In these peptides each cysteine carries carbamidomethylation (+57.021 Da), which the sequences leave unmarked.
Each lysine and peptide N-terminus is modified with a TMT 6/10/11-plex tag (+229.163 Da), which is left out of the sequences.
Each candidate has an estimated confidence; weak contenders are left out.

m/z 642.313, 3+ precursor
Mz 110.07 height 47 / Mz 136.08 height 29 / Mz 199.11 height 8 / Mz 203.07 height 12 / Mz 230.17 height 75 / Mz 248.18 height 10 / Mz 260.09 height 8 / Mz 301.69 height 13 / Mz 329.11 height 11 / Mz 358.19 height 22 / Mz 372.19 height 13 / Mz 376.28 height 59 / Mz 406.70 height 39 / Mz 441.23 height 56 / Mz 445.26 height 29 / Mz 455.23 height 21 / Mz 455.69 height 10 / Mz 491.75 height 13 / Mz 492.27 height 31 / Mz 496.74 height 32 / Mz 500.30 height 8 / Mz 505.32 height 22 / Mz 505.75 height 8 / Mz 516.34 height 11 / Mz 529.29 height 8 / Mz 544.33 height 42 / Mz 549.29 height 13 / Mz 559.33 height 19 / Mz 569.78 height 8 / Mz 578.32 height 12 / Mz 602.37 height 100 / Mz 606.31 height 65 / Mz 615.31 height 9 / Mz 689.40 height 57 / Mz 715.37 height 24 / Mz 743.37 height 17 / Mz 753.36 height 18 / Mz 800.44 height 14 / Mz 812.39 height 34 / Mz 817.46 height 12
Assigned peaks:
- imm(H), 110.07
- int(PT), 199.11
- whole tag, 230.17
- y3++, 301.69
- b5++, 372.19
- y1, 376.28
- b6-H3PO4++, 406.70
- b7-H3PO4++, 455.23
- b6++, 455.69
- b2, 492.27
- y2, 505.32
- b8-H3PO4++, 505.75
- b3, 549.29
- b9-H3PO4++, 569.78
- a4, 578.32
- y3, 602.37
- b4, 606.31
- y4, 689.40
- a5, 715.37
- b5, 743.37
- y5-NH3, 800.44
- b6-H3PO4, 812.39
- y5, 817.46
First choice: FN[Deamidated]GGHS[Phospho]PTQSPEK (prob. 0.99)
Formula: C75[13C]8H128N19[15N]2O29P | Calculated mass: 1923.9134 Da | Protein match: CD2-associated protein (Cd2ap, Q9JLQ0) | Residues the ladder does not order: F1-N2, P7-T8

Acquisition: Sample: Mus musculus. Sample details: strain: C57BL/6J; material: pancreatic islets.